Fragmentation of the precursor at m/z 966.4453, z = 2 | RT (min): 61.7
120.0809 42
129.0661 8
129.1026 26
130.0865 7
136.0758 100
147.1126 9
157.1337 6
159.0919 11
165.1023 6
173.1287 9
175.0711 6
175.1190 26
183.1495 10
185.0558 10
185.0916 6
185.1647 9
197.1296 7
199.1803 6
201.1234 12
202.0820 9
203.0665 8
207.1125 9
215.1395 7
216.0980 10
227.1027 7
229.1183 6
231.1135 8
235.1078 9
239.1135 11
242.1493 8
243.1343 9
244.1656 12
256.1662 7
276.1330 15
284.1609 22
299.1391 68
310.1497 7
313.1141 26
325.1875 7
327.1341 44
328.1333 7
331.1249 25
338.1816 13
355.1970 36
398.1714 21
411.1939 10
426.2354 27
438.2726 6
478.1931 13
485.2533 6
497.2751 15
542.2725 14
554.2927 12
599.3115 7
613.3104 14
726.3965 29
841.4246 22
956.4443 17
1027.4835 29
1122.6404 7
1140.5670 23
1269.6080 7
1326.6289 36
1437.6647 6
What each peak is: {"y1": 175.1190, "y2": 338.1816, "y3": 485.2533, "y4": 542.2725, "y5": 613.3104, "y6": 726.3965, "y7": 841.4246, "y8": 956.4443, "y9": 1027.4835, "y10": 1140.5670, "y11": 1269.6080, "y12": 1326.6289, "b2": 203.0665, "b3": 331.1249, "b4": 478.1931, "y13-NH3": 1437.6647, "b2-H2O": 185.0558, "b3-H2O": 313.1141, "a2": 175.0711, "internal AG": 129.0661, "internal DL-CO": 201.1234, "internal EL-CO": 215.1395, "internal SQ": 216.0980, "internal DL": 229.1183, "internal LAG": 242.1493, "internal EL": 243.1343, "internal QF": 276.1330, "F immonium": 120.0809, "Y immonium": 136.0758}
Best candidate: DSQFQGELADDLAGFYR (0.99)
PTMs: none
Elemental formula: C85H122N22O30
Theoretical neutral mass: 1930.8697 Da
Cleavages seen: 15 of 16
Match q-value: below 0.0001
From protein: Aminopeptidase N (Anpep, P97449)
Residues: 179-195
Protein's organism: Mus musculus
Precursor neutral mass: 1930.876 Da
Specificity: one end was not made by the enzyme

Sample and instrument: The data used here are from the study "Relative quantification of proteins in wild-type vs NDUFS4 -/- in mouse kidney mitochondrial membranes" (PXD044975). Species of origin: Mus musculus. Sample conditions: material: kidney mitochondrial membranes; genotype: Ndufs4 knockout (-/-); health: Leigh syndrome model; time: age 4-5 weeks. The digestion used trypsin. Instrument: Q Exactive HF; fragmentation: HCD.